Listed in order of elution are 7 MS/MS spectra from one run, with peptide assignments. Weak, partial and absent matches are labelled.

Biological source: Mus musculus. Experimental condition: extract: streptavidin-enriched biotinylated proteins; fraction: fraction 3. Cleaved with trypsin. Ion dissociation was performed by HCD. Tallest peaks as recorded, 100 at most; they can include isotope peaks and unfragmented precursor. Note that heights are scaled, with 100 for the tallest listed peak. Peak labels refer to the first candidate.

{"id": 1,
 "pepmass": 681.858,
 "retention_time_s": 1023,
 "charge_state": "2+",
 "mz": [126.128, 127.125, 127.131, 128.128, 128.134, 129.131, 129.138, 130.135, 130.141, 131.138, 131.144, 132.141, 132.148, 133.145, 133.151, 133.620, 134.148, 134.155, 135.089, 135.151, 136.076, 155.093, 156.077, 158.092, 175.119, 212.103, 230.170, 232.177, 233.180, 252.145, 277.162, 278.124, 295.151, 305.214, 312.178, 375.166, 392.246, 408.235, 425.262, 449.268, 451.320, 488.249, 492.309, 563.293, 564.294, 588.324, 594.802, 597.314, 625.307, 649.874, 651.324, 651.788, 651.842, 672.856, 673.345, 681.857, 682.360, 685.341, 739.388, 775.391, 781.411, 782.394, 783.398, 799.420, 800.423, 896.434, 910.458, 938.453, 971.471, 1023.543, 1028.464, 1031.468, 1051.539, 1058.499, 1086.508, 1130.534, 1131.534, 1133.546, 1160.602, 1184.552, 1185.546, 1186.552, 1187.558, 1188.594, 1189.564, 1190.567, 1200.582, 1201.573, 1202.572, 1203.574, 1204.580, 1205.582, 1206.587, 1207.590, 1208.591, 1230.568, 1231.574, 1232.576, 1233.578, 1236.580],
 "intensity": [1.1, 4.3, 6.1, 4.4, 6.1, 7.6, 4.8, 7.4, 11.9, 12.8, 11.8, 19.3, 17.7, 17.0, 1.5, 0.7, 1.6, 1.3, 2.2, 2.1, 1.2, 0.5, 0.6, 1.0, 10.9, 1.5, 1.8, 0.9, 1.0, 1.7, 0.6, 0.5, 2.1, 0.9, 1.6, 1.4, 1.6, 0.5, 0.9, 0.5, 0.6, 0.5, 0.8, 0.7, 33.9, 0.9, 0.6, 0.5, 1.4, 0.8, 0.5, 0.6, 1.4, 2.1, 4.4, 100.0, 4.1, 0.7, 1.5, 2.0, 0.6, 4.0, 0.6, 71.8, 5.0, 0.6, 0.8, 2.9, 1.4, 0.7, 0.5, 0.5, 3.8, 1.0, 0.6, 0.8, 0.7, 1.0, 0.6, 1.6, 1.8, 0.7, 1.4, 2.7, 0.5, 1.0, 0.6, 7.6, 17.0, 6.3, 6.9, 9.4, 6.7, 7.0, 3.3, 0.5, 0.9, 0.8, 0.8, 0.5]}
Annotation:
175.119,y1 +R
312.178,y2 +H
425.262,y3 +L
588.324,y4 +Y
799.420,y6 +PN
971.471,y8 +GD
392.246,b1 +[+304.2071]-S
449.268,b2 +G
564.294,b3 +D
775.391,b5 +PN
938.453,b6 +Y
1051.539,b7 +L
1188.594,b8 +H
594.802,b8++
158.092,y1-NH3
295.151,y2-NH3
408.235,y3-NH3
685.341,y5-NH3
782.394,y6-NH3
896.434,y7-H2O
910.458,a6
1023.543,a7
1160.602,a8
672.856,precursor-H2O++
673.345,precursor-NH3++
681.857,precursor++
212.103,internal PN
375.166,internal PNY
488.249,internal PNYL
625.307,internal PNYLH
136.076,imm. Y
305.214,intact tag
126.128,reporter
127.125,reporter
127.131,reporter
128.128,reporter
128.134,reporter
129.131,reporter
129.138,reporter
130.135,reporter
130.141,reporter
131.138,reporter
131.144,reporter
132.141,reporter
132.148,reporter
133.145,reporter
133.151,reporter
134.148,reporter
134.155,reporter
135.151,reporter
682.360,precursor++ 13C
783.398,y6-NH3 13C
800.423,y6 13C
First choice: [+304.2071]-SGDPNYLHR (near certain)
Molecular formula: C53[13C]7H92N16[15N]2O18
Monoisotopic mass: 1361.7013 Da
Share of listed intensity explained: 81%
Observed mass: 1361.701 Da

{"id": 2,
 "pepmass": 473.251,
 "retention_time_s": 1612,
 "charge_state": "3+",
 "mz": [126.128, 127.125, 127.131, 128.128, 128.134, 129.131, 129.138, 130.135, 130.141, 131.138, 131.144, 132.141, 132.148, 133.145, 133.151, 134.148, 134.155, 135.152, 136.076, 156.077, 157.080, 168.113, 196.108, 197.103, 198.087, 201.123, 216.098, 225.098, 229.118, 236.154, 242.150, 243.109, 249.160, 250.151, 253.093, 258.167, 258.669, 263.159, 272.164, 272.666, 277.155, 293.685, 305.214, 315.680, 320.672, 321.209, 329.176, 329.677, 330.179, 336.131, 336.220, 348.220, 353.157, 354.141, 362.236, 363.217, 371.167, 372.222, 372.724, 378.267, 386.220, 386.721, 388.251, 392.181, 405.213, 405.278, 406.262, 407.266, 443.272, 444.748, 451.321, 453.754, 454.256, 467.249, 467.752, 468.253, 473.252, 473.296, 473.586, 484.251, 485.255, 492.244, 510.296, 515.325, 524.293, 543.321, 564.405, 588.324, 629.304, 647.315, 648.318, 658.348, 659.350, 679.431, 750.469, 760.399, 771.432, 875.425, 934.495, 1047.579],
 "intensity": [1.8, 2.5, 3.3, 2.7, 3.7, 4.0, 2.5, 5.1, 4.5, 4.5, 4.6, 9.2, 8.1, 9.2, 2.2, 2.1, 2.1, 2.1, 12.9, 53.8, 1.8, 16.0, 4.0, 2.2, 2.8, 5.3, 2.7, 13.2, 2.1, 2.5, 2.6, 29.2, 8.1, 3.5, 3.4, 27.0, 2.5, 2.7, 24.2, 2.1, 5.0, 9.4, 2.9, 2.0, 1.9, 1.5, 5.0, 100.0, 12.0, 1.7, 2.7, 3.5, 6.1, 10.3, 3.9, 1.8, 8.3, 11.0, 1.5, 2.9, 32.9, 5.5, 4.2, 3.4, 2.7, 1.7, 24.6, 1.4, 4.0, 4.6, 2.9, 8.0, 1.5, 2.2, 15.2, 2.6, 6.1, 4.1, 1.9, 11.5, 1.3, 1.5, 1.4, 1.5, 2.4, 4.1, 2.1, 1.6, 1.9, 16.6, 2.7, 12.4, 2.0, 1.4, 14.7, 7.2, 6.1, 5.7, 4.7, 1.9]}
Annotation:
156.077,y1 +H
243.109,y2 +S
371.167,y3 +Q
484.251,y4 +I
647.315,y5 +Y
760.399,y6 +L
875.425,y7 +D
406.262,b1 +[+304.2071]-T
543.321,b2 +H
272.164,b2++
658.348,b3 +D
329.677,b3++
771.432,b4 +L
386.220,b4++
934.495,b5 +Y
467.752,b5++
1047.579,b6 +I
524.293,b6++
588.324,b7++ +Q
225.098,y2-H2O
353.157,y3-H2O
354.141,y3-NH3
629.304,y5-H2O
263.159,b2-H2O++
320.672,b3-H2O++
378.267,a1
515.325,a2
467.249,precursor-H2O+++
473.252,precursor+++
198.087,internal QS-H2O
201.123,internal DL-CO
216.098,internal QS
229.118,internal DL
242.150,internal IQ
249.160,internal LY-CO
253.093,internal HD
277.155,internal LY
392.181,internal DLY
405.213,internal YIQ
492.244,internal YIQS
136.076,imm. Y
305.214,intact tag
126.128,reporter
127.125,reporter
127.131,reporter
128.128,reporter
128.134,reporter
129.131,reporter
129.138,reporter
130.135,reporter
130.141,reporter
131.138,reporter
131.144,reporter
132.141,reporter
132.148,reporter
133.145,reporter
133.151,reporter
134.148,reporter
134.155,reporter
135.152,reporter
157.080,y1 13C
272.666,b2++ 13C
330.179,b3++ 13C
386.721,b4++ 13C
407.266,b1 13C
468.253,b5++ 13C
473.586,precursor+++ 13C
485.255,y4 13C
648.318,y5 13C
659.350,b3 13C
First choice: [+304.2071]-THDLYIQSH (near certain)
Molecular formula: C57[13C]7H97N15[15N]2O19
Monoisotopic mass: 1416.7322 Da
Share of listed intensity explained: 79%
Observed mass: 1416.731 Da

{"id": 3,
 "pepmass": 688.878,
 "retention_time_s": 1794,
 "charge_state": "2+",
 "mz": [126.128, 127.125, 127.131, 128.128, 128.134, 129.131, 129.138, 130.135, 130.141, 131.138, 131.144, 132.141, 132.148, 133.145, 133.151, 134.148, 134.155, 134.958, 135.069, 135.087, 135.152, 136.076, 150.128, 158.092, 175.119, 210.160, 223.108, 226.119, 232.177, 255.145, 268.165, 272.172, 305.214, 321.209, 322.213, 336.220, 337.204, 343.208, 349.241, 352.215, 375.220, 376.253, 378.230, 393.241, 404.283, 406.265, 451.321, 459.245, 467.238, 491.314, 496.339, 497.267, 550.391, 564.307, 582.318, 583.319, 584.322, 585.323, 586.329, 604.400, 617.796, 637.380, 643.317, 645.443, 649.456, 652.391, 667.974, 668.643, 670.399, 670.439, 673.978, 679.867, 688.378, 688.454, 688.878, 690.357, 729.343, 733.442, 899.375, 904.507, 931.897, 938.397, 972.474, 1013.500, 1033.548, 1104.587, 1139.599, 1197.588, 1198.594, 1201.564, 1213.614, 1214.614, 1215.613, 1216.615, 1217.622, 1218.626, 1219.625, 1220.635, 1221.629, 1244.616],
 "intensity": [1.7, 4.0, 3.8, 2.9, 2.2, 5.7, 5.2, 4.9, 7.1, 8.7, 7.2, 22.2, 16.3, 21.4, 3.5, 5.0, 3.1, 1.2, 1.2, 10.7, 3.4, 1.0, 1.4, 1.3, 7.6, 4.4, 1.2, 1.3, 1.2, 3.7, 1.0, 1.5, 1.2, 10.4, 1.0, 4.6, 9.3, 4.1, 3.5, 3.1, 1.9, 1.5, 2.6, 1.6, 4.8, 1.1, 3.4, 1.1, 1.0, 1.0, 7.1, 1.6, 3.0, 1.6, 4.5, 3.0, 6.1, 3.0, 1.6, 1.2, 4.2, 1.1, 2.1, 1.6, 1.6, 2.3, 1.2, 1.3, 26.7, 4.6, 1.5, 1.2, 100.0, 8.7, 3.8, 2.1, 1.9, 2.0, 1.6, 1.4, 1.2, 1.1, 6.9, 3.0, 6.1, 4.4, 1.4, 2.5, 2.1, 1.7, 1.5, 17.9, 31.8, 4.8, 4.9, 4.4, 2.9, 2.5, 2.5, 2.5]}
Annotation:
175.119,y1 +R
272.172,y2 +P
343.208,y3 +A
643.317,y6 +NGE
972.474,y9 +SLE
404.283,b1 +[+304.2071]-V
491.314,b2 +S
604.400,b3 +L
733.442,b4 +E
904.507,b6 +NG
1033.548,b7 +E
1104.587,b8 +A
158.092,y1-NH3
255.145,y2-NH3
679.867,precursor-NH3++
688.378,precursor++
305.214,intact tag
126.128,reporter
127.125,reporter
127.131,reporter
128.128,reporter
128.134,reporter
129.131,reporter
129.138,reporter
130.135,reporter
130.141,reporter
131.138,reporter
131.144,reporter
132.141,reporter
132.148,reporter
133.145,reporter
133.151,reporter
134.148,reporter
134.155,reporter
135.152,reporter
688.878,precursor++ 13C
First choice: [+304.2071]-VSLENGEAPR isolated at M+1 (near certain)
Molecular formula: C52[13C]7H99N15[15N]2O20
Monoisotopic mass: 1374.7428 Da
Share of listed intensity explained: 53%
Observed mass: 1375.741 Da (M+1 peak)

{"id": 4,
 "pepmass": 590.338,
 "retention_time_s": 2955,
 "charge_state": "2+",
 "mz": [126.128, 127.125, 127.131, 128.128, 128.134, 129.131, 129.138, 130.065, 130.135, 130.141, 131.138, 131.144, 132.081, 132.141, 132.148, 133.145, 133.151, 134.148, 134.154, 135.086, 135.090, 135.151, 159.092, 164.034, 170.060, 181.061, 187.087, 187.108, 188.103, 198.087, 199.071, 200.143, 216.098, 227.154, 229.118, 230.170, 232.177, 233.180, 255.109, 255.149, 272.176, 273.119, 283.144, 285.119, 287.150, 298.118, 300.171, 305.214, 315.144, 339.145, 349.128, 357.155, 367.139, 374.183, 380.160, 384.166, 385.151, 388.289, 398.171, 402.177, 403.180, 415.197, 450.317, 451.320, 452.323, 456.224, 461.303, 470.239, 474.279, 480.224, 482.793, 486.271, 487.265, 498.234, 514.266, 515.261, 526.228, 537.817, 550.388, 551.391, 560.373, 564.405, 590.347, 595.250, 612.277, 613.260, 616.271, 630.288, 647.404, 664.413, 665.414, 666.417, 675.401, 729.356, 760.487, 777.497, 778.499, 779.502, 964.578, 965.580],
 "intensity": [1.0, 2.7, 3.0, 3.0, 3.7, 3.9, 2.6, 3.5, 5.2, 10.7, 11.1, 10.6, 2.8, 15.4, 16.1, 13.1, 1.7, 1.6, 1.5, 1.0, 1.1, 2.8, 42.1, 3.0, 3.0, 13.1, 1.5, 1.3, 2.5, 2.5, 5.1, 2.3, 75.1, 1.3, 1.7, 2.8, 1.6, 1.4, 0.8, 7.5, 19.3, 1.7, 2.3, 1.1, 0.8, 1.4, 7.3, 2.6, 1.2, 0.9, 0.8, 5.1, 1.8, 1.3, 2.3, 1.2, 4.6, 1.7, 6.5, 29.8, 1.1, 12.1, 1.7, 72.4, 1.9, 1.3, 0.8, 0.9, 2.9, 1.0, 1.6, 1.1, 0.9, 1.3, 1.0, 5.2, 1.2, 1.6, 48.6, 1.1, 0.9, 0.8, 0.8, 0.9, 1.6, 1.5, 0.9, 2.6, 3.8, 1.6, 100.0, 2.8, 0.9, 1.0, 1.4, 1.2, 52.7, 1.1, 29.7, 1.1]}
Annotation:
451.320,y1 +K[+304.2071]
550.388,y2 +V
665.414,y3 +D
778.499,y4 +L
964.578,y5 +W
482.793,y5++
216.098,b2 +SQ
402.177,b3 +W
515.261,b4 +L
630.288,b5 +D
729.356,b6 +V
647.404,y3-H2O
760.487,y4-H2O
474.279,y5-NH3++
537.817,y6-H2O++
198.087,b2-H2O
199.071,b2-NH3
384.166,b3-H2O
385.151,b3-NH3
498.234,b4-NH3
612.277,b5-H2O
613.260,b5-NH3
188.103,a2
374.183,a3
487.265,a4
229.118,internal LD
272.176,internal WL-CO
287.150,internal QW-CO
300.171,internal WL
315.144,internal QW
415.197,internal WLD
514.266,internal WLDV
159.092,imm. W
305.214,intact tag
126.128,reporter
127.125,reporter
127.131,reporter
128.128,reporter
128.134,reporter
129.131,reporter
129.138,reporter
130.135,reporter
130.141,reporter
131.138,reporter
131.144,reporter
132.141,reporter
132.148,reporter
133.145,reporter
133.151,reporter
134.148,reporter
134.154,reporter
135.151,reporter
403.180,b3 13C
452.323,y1 13C
551.391,y2 13C
666.417,y3 13C
779.502,y4 13C
965.580,y5 13C
First choice: SQWLDVK[+304.2071] (near certain)
Molecular formula: C48[13C]7H87N11[15N]2O15
Monoisotopic mass: 1178.6620 Da
Share of listed intensity explained: 88%
Observed mass: 1178.661 Da

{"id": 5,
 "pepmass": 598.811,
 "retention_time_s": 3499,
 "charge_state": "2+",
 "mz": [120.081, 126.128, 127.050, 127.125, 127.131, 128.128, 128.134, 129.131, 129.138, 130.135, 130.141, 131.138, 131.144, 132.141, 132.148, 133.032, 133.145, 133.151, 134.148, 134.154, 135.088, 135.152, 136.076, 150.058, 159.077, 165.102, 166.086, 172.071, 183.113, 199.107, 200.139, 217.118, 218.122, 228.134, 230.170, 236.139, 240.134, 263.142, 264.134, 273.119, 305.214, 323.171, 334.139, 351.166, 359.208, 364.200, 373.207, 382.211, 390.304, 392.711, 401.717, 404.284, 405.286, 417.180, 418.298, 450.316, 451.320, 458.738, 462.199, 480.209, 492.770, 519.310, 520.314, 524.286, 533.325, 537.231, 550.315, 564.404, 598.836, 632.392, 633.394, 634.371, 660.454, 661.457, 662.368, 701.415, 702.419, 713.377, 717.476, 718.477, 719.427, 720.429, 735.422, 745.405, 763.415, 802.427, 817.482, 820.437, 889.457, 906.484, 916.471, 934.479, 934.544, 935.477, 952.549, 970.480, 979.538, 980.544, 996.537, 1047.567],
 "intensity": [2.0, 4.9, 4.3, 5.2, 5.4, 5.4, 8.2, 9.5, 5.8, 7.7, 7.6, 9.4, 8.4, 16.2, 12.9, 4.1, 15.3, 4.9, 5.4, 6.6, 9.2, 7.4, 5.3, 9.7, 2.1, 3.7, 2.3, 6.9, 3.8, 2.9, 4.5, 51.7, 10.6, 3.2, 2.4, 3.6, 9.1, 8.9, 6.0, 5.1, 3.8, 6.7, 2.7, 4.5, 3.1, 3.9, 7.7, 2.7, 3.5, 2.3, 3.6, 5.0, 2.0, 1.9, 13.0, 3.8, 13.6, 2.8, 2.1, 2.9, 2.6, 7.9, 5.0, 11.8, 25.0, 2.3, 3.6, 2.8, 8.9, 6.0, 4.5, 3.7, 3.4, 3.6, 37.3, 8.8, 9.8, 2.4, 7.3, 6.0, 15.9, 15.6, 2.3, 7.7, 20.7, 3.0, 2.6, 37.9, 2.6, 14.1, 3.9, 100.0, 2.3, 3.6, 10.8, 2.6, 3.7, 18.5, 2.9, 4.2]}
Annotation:
150.058,y1 +M
263.142,y2 +L
418.298,b1 +[+304.2071]-L
533.325,b2 +D
662.368,b3 +E
763.415,b4 +T
820.437,b5 +G
934.479,b6 +N
1047.567,b7 +L
417.180,y4-NH3
745.405,b4-H2O
802.427,b5-H2O
916.471,b6-H2O
390.304,a1
634.371,a3
735.422,a4
906.484,a6
159.077,internal TG
172.071,internal GN
200.139,internal NL-CO
228.134,internal NL
273.119,internal TGN
305.214,intact tag
126.128,reporter
127.125,reporter
127.131,reporter
128.128,reporter
128.134,reporter
129.131,reporter
129.138,reporter
130.135,reporter
130.141,reporter
131.138,reporter
131.144,reporter
132.141,reporter
132.148,reporter
133.145,reporter
133.151,reporter
134.148,reporter
134.154,reporter
135.152,reporter
935.477,b6 13C
First choice: [+304.2071]-LDETGNLM (near certain)
Molecular formula: C44[13C]7H86N10[15N]2O18S
Monoisotopic mass: 1195.6079 Da
Share of listed intensity explained: 56%
Observed mass: 1195.607 Da

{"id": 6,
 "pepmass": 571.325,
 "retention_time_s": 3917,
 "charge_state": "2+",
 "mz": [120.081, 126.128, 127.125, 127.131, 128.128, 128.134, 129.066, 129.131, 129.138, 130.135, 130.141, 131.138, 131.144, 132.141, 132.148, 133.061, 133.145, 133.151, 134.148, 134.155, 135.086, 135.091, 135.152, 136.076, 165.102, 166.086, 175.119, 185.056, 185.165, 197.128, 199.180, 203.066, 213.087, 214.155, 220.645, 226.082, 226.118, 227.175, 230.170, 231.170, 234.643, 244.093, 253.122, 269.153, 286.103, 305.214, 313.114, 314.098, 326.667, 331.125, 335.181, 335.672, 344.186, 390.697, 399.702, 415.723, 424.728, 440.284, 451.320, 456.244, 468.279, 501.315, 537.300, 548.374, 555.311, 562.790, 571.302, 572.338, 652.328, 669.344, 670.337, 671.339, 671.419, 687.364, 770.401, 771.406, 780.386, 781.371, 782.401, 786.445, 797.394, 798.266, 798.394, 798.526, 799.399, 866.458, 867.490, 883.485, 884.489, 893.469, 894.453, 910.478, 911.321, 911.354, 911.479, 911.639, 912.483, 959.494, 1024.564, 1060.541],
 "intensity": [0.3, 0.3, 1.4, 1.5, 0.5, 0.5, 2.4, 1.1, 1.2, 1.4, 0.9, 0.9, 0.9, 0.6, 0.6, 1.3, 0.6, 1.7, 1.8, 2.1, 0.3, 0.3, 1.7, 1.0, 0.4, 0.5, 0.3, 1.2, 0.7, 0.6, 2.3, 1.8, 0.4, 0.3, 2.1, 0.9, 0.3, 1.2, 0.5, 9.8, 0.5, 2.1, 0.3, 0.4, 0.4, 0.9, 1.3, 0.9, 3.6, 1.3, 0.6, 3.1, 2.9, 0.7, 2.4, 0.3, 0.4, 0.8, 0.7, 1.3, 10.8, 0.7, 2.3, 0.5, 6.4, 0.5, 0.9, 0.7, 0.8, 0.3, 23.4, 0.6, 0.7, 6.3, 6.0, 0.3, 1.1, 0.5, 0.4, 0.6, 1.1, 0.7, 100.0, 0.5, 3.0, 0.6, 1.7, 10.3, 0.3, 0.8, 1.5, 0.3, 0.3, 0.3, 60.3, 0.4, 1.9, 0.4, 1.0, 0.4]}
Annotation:
231.170,y2 +IV
468.279,b1 +[+304.2071]-Y
555.311,b2 +S
670.337,b3 +D
798.394,b4 +Q
911.479,b5 +L
1024.564,b6 +I
537.300,b2-H2O
652.328,b3-H2O
780.386,b4-H2O
781.371,b4-NH3
893.469,b5-H2O
894.453,b5-NH3
440.284,a1
770.401,a4
883.485,a5
185.056,internal SD-H2O
199.180,internal LI-CO
203.066,internal SD
227.175,internal LI
244.093,internal DQ
313.114,internal SDQ-H2O
331.125,internal SDQ
136.076,imm. Y
305.214,intact tag
126.128,reporter
127.125,reporter
127.131,reporter
128.128,reporter
128.134,reporter
129.131,reporter
129.138,reporter
130.135,reporter
130.141,reporter
131.138,reporter
131.144,reporter
132.141,reporter
132.148,reporter
133.145,reporter
133.151,reporter
134.148,reporter
134.155,reporter
135.152,reporter
671.339,b3 13C
771.406,a4 13C
799.399,b4 13C
884.489,a5 13C
912.483,b5 13C
First choice: [+304.2071]-YSDQLIV (near certain)
Molecular formula: C46[13C]7H85N9[15N]2O16
Monoisotopic mass: 1140.6351 Da
Share of listed intensity explained: 85%
Observed mass: 1140.635 Da

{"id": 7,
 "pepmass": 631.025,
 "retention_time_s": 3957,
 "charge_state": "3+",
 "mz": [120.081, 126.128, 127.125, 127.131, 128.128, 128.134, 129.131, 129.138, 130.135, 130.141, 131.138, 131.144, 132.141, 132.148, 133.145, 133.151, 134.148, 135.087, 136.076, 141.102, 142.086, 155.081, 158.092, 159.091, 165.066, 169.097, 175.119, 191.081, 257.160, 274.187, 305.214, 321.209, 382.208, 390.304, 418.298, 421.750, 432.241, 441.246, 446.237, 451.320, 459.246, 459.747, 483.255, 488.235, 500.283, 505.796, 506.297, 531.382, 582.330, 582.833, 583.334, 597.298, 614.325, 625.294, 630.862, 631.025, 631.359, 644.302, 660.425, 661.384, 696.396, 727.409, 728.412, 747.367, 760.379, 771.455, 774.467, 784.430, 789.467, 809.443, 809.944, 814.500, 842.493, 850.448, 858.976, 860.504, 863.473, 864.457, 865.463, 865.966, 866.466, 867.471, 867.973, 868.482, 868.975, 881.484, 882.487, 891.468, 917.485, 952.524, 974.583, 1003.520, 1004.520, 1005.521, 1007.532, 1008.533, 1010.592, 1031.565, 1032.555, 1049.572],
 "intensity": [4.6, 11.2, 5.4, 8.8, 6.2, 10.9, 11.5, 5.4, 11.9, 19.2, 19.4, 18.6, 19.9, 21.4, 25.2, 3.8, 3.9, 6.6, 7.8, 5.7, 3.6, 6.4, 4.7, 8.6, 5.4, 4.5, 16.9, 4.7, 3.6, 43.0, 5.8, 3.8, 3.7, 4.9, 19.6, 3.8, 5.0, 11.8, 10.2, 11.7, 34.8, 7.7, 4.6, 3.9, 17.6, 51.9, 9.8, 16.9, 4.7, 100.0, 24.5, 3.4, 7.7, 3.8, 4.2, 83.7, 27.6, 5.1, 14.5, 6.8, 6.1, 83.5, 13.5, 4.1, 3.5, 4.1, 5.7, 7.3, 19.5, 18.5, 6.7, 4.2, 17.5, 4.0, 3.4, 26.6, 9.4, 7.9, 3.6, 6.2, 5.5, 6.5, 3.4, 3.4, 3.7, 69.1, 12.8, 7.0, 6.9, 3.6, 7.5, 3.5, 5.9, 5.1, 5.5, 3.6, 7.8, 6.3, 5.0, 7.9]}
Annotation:
175.119,y1 +R
274.187,y2 +V
500.283,y4 +PE
614.325,y5 +N
727.409,y6 +I
784.430,y7 +G
881.484,y8 +P
441.246,y8++
952.524,y9 +A
1049.572,y10 +P
418.298,b1 +[+304.2071]-I
531.382,b2 +I
660.425,b3 +E
771.455,b4 +E[-18.0106]
842.493,b5 +A
1010.592,b7 +PA
158.092,y1-NH3
257.160,y2-NH3
483.255,y4-NH3
597.298,y5-NH3
863.473,y8-H2O
864.457,y8-NH3
432.241,y8-H2O++
1031.565,y10-H2O
1032.555,y10-NH3
390.304,a1
814.500,a5
631.025,precursor+++
141.102,internal AP-CO
155.081,internal PG
169.097,internal AP
382.208,internal PGIN
305.214,intact tag
126.128,reporter
127.125,reporter
127.131,reporter
128.128,reporter
128.134,reporter
129.131,reporter
129.138,reporter
130.135,reporter
130.141,reporter
131.138,reporter
131.144,reporter
132.141,reporter
132.148,reporter
133.145,reporter
133.151,reporter
134.148,reporter
631.359,precursor+++ 13C
728.412,y6 13C
865.463,y8-NH3 13C
882.487,y8 13C
First choice: [+304.2071]-IIEE[-18.0106]APAPGINPEVR (toss-up)
Observed mass: 1890.053 Da